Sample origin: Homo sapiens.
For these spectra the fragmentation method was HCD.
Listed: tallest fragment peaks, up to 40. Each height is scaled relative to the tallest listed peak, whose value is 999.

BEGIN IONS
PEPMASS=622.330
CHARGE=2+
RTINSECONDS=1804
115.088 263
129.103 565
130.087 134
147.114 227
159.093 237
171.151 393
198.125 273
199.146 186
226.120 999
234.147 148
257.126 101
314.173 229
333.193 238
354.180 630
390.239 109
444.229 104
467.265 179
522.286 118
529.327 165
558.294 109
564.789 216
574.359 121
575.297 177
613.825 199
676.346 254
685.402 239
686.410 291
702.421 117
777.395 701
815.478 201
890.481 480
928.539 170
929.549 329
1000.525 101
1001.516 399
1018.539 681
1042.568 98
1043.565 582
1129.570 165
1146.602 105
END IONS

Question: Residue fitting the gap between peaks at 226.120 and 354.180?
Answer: A gap of 128.060 fits glutamine (Q), residue mass 128.059.

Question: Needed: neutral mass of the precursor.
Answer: Computed: 1242.645 Da. Method: (m/z − 1.00728) × 2.

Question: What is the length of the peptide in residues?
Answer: Length: 10 residues.

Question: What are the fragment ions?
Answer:
147.114	y1 +K
333.193	y2 +W
575.297	y4 +NQ
676.346	y5 +T
777.395	y6 +T
890.481	y7 +I
1018.539	y8 +Q
1146.602	y9 +Q
226.120	b2 +PQ
354.180	b3 +Q
467.265	b4 +I
129.103	y1-H2O
130.087	y1-NH3
444.229	y3-NH3
1000.525	y8-H2O
1001.516	y8-NH3
1129.570	y9-NH3
198.125	a2
257.126	int. QQ
159.093	imm(W)

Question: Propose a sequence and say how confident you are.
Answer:
#1 PQQITTNQWK [99%]

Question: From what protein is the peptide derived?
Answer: tRNA wybutosine-synthesizing protein 2 homolog (TRMT12, Q53H54), residues 363 to 372.